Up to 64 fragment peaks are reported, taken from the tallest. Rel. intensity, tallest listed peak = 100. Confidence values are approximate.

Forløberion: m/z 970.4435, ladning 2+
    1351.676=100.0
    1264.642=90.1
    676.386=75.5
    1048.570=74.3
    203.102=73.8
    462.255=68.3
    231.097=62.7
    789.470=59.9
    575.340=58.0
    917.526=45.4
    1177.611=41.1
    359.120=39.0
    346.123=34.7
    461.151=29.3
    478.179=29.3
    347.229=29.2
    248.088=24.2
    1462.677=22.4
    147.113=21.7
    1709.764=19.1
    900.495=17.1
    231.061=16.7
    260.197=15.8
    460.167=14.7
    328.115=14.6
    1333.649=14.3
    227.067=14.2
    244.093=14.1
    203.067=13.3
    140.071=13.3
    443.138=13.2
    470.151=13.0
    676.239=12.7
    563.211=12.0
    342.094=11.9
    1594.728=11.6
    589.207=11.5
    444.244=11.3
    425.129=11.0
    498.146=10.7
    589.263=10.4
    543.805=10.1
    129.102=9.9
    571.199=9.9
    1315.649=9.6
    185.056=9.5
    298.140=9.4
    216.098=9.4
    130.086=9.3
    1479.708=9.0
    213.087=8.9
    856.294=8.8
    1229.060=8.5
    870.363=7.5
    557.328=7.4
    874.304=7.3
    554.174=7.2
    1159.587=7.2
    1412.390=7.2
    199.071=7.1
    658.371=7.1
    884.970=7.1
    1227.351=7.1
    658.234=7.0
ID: TEDN[Deamidated]QSSEMQLTIDSLK, probability 85% / TEDNQ[Deamidated]SSEMQLTIDSLK, probability 15%
Localization is not certain.
Chemical formula: C78H130N20O35S; Calculated mass: 1938.8728 Da; Precursor mass error: -0.2 ppm; Explained intensity: 77%; Cleavages seen: 15 of 16; Taxon: Homo sapiens; Neutral mass: 1938.872 Da; Order not fixed by the main ion series: T1-E2
Annotated peaks under the best match: [(147.113, "y1"), (260.197, "y2"), (347.229, "y3"), (462.255, "y4"), (575.340, "y5"), (676.386, "y6"), (789.470, "y7"), (917.526, "y8"), (1048.570, "y9"), (1177.611, "y10"), (1264.642, "y11"), (1351.676, "y12"), (231.097, "b2"), (346.123, "b3"), (461.151, "b4"), (589.207, "b5"), (676.239, "b6"), (129.102, "y1-18"), (130.086, "y1-17"), (444.244, "y4-18"), (557.328, "y5-18"), (658.371, "y6-18"), (900.495, "y8-17"), (213.087, "b2-18"), (328.115, "b3-18"), (443.138, "b4-18"), (571.199, "b5-18"), (658.234, "b6-18"), (874.304, "b8-18"), (203.102, "a2"), (185.056, "int(DS-18)"), (203.067, "int(DS)"), (216.098, "int(QS)"), (231.061, "int(DN[Deamidated])"), (244.093, "int(N[Deamidated]Q)"), (359.120, "int(DN[Deamidated]Q)")]

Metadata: The sample was prepared from Homo sapiens. The digestion used trypsin. Fragmentation: HCD.